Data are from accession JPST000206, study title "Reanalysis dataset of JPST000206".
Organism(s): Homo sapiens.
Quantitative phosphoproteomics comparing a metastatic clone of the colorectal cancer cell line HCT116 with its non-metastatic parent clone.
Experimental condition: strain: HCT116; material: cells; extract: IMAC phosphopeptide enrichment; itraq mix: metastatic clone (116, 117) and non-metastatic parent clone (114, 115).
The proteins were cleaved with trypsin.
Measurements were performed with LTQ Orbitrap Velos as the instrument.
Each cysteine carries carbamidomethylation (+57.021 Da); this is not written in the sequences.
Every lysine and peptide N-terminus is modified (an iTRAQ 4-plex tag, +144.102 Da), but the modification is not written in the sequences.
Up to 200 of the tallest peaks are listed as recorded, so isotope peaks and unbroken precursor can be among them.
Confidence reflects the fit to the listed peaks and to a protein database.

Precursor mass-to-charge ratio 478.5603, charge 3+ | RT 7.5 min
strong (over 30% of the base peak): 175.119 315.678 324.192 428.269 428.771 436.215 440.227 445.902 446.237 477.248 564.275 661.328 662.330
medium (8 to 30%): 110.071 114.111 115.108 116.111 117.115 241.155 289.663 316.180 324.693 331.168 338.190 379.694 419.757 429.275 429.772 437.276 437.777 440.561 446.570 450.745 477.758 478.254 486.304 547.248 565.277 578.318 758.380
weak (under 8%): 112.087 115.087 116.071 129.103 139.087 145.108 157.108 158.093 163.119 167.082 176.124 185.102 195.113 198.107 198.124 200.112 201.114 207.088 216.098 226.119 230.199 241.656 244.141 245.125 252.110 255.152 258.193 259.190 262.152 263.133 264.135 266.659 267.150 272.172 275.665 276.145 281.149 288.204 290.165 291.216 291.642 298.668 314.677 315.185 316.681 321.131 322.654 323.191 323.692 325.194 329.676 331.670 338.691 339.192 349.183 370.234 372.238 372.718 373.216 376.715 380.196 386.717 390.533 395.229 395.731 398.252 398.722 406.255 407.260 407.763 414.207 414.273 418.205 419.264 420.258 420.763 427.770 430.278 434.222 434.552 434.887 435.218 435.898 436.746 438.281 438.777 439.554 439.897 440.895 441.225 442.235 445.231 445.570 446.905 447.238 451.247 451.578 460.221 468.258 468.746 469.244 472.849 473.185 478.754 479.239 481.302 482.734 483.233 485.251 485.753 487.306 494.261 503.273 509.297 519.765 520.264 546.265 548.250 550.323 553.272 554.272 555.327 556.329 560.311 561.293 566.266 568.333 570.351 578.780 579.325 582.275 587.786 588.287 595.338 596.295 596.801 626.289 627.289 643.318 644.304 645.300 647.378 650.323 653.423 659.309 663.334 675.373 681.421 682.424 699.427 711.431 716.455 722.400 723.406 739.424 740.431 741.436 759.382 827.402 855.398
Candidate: LNHS[Phospho]PPQSSSR (prob. 99%)
Modified residues: phosphorylation on S4
Error: +0.6 ppm
Cleavages seen: 10 of 10
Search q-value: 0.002
Protein: RNA-binding protein 26 (RBM26, Q5T8P6)
Protein positions: 124-134
Residues the ladder does not order: none
Ion assignments: 110.071 [Imm-H], 112.087 [Imm-R-NH3], 114.111 [tag reporter], 115.108 [tag reporter], 116.111 [tag reporter], 117.115 [tag reporter], 145.108 [tag ion], 157.108 [y1-H2O], 158.093 [y1-NH3], 175.119 [y1], 176.124 [y1 13C], 195.113 [int PP], 198.124 [int PQ-CO], 216.098 [int QS], 226.119 [int PQ], 230.199 [a1], 244.141 [y2-H2O], 245.125 [y2-NH3], 252.110 [int NH], 255.152 [b3 2+], 258.193 [b1], 262.152 [y2], 289.663 [b4-H3PO4 2+], 290.165 [b4-H3PO4 2+ 13C], 322.654 [y6-NH3 2+], 331.168 [y6 2+], 331.670 [y6 2+ 13C], 338.190 [b5-H3PO4 2+], 338.691 [b5-H3PO4 2+ 13C], 339.192 [b5-H3PO4 2+ 13C2], 349.183 [y3], 372.238 [b2], 379.694 [y7 2+], 380.196 [y7 2+ 13C], 386.717 [b6-H3PO4 2+], 414.207 [y8-H3PO4 2+], 418.205 [y4-H2O], 436.215 [y4], 445.902 [prec-H3PO4 3+], 446.237 [prec-H3PO4 3+ 13C], 446.570 [prec-H3PO4 3+ 13C2], 446.905 [prec-H3PO4 3+ 13C3], 450.745 [b7-H3PO4 2+], 451.247 [b7-H3PO4 2+ 13C], 481.302 [a3], 482.734 [y9-H3PO4 2+], 483.233 [y9-H3PO4 2+ 13C], 494.261 [b8-H3PO4 2+], 509.297 [b3], 546.265 [y5-H2O], 547.248 [y5-NH3], 548.250 [y5-NH3 13C], 564.275 [y5], 565.277 [y5 13C], 578.318 [b4-H3PO4], 579.325 [b4-H3PO4 13C], 643.318 [y6-H2O], 644.304 [y6-NH3], 645.300 [y6-NH3 13C], 661.328 [y6], 662.330 [y6 13C], 663.334 [y6 13C2], 675.373 [b5-H3PO4], 758.380 [y7], 759.382 [y7 13C], 827.402 [y8-H3PO4]